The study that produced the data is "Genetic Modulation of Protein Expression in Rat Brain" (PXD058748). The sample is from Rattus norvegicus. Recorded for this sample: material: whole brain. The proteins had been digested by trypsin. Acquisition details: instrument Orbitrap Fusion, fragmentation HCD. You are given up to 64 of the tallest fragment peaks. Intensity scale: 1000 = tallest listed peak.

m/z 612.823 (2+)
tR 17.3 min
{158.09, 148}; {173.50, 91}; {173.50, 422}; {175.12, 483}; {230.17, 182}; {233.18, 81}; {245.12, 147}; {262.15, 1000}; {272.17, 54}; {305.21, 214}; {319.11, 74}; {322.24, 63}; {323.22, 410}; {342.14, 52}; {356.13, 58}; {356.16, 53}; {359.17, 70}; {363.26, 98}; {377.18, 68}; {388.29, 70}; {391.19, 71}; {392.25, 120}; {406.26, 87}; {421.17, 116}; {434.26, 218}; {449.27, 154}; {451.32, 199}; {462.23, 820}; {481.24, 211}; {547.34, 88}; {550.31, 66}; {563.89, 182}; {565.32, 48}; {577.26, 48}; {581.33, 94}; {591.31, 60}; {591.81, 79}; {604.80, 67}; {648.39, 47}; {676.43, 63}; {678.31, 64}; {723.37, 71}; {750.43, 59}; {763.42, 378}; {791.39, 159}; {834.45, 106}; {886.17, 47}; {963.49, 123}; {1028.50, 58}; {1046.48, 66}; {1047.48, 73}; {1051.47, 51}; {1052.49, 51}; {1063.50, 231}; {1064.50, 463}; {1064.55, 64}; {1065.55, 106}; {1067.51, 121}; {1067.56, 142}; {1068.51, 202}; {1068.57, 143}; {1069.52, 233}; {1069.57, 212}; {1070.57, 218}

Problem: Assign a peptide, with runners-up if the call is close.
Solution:
1) (+304.21)-ELTDAESR (99%)

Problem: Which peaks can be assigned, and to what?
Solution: 175.12 = y1 +R, 262.15 = y2 +S, 391.19 = y3 +E, 462.23 = y4 +A, 577.26 = y5 +D, 678.31 = y6 +T, 791.39 = y7 +L, 434.26 = b1 +(+304.21)-E, 547.34 = b2 +L, 648.39 = b3 +T, 763.42 = b4 +D, 834.45 = b5 +A, 963.49 = b6 +E, 158.09 = y1-NH3, 245.12 = y2-NH3, 406.26 = a1, 305.21 = cleaved tag